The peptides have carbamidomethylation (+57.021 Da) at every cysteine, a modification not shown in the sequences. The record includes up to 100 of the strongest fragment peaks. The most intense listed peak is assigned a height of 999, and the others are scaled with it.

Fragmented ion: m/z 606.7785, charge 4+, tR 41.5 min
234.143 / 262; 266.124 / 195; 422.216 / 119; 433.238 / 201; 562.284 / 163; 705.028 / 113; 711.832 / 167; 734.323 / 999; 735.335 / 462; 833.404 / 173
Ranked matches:
#1 HQGVMVGMGQKDCYVGDEAQSK	90%
PTMs: only the fixed ones
Error: +7.5 ppm
Bond coverage: 7 of 21
Peaks accounted for: 734.32 y7; 234.14 y2; 433.24 y4; 266.12 b2; 833.40 y8; 562.28 y5; 422.22 b4

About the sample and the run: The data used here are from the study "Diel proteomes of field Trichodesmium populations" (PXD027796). Cleaved with trypsin. Mass spectrometer used: Q Exactive HF.